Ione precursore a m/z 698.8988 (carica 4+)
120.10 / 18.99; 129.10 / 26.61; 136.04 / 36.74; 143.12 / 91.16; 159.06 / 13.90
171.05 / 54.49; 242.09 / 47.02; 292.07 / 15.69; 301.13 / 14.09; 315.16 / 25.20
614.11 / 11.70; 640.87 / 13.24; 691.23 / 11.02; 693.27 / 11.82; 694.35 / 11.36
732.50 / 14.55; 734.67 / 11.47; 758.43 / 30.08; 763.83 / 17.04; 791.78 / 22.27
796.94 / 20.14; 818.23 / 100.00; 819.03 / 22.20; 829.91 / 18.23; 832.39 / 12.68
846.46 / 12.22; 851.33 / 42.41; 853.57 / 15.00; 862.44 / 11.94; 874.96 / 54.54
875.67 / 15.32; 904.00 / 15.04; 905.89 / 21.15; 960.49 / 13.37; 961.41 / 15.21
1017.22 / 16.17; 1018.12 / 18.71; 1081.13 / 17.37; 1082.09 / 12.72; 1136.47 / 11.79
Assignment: GLAVYQQLLDKVSLKGQLFM(ox)TKPAK
ID confidence: 99%
Precursor error: -0.3 ppm | Explained intensity: 65% | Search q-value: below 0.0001 | Protein match: Integrator complex subunit 14 (IntS14, Q9VPY0) | Location: 166-190 | Observed mass: 2791.566 Da | Residues whose order the peaks leave open: G1-L2, K11-K15, G16-F19, M20-K22, P23-K25
Fragment assignments:
m/z 315.16: y3 +PAK
m/z 691.23: y6 +M(ox)TK
m/z 1136.47: y10
m/z 846.46: y15^2
m/z 904.00: y16^2 +D
m/z 960.49: y17^2 +L
m/z 640.87: y17^3
m/z 1017.22: y18^2 +L
m/z 1081.13: y19^2 +Q
m/z 763.83: y20^3 +Q
m/z 818.23: y21^3 +Y
m/z 851.33: y22^3 +V
m/z 874.96: y23^3 +A
m/z 171.05: b2 +GL
m/z 242.09: b3 +A
m/z 129.10: y1-H2O
m/z 143.12: a2
m/z 120.10: F immonium
m/z 136.04: Y immonium

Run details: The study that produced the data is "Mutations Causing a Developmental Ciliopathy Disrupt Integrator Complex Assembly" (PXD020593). The study's record names Drosophila melanogaster and Homo sapiens. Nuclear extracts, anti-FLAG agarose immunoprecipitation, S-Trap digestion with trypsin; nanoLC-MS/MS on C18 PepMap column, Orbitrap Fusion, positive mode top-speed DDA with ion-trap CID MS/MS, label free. Sample conditions: strain: S2. The peptides result from digestion with trypsin. Instrument for these spectra: Orbitrap Fusion. Fragment tolerance: 0.5 m/z.